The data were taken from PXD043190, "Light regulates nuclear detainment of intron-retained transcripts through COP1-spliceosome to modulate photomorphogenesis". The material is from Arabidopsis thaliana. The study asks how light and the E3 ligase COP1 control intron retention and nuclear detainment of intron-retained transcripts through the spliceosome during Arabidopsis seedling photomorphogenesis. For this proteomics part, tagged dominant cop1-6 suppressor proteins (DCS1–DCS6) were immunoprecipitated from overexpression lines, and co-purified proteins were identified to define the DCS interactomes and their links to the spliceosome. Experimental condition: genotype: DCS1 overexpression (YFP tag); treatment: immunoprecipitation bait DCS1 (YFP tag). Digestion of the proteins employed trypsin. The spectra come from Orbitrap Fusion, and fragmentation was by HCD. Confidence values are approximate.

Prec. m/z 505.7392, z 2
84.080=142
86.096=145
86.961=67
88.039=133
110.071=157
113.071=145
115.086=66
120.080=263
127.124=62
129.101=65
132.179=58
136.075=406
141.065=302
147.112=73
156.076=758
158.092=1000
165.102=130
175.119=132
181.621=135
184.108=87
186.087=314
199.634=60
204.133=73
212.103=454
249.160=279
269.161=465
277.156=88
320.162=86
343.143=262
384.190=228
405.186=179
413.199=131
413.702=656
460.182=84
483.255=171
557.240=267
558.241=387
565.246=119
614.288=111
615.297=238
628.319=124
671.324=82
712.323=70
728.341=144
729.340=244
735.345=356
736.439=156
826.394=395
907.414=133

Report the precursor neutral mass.
First m/z − 1.00728, then × 2: 1009.464 Da.

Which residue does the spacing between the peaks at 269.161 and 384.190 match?
Here the gap is 115.029, a match for aspartate (D) with its residue mass of 115.027.

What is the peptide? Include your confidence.
NAPNMVDIH
Estimated probability: 0.99

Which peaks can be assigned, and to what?
L/I immonium (86.096) | D immonium (88.039) | H immonium (110.071) | y1+ (156.076) | a2+ (158.092) | b2+ (186.087) | y2+ (269.161) | int PNM (343.143) | y3+ (384.190) | y7++ (413.199) | y4+ (483.255) | int PNMVD (557.240) | y6+ (728.341)